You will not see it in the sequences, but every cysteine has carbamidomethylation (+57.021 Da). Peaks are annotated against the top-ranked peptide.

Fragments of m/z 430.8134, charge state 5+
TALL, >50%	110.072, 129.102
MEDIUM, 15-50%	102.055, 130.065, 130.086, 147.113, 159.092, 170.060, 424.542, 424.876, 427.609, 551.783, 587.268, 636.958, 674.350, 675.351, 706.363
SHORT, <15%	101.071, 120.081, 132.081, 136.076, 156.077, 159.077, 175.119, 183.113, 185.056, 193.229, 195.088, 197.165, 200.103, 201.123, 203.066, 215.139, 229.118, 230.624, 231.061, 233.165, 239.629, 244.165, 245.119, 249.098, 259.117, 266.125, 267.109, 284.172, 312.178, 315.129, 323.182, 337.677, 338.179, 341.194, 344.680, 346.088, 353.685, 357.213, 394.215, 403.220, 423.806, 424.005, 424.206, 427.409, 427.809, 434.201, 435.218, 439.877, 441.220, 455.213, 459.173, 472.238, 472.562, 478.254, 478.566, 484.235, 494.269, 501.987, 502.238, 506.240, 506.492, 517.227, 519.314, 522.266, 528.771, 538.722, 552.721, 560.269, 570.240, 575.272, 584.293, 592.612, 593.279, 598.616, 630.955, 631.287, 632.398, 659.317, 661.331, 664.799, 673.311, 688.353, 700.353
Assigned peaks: y1 +K at 147.113, y2 +H at 284.172, y3 +G at 341.194, y4 +H at 478.254, y4^2 at 239.629, y5 +D at 593.279, y6 +L at 706.363, y6^2 at 353.685, y7^2 +V at 403.220, y10^2 +GGH at 528.771, y12^2 +HQ at 661.331, y12^3 at 441.220, y13^3 +E at 484.235, y15^3 +DL at 560.269, y16^3 +D at 598.616, y17^3 +D at 636.958, b3 +KLD at 357.213, b4 +D at 472.238, b5 +D at 587.268, b6 +L at 700.353, b12^2 at 673.311, y1-H2O at 129.102, y1-NH3 at 130.086, y3-H2O at 323.182, y5-H2O at 575.272, y6-H2O at 688.353, y6-H2O^2 at 344.680, y7-H2O^2 at 394.215, b4-NH3 at 455.213, b5-NH3 at 570.240, b12-NH3^2 at 664.799, parent-NH3^5 at 427.409, DDD internal at 346.088, LDDD internal at 459.173, imm Q at 101.071, imm E at 102.055, imm H at 110.072, parent-NH3^5 iso1 at 427.609, parent-NH3^5 iso2 at 427.809
Candidates, best first:
#1 KLDDDLEHQGGHVLDHGHK: firm
PTMs: none | Formula: C91H140N30O31 | Matched intensity: 46% | Backbone bonds with an ion: 14 of 18 | Organism: Homo sapiens | Precursor neutral mass: 2149.031 Da

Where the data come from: Species of origin: Homo sapiens. Sample details: material: blood plasma. Spectra were acquired by HCD fragmentation.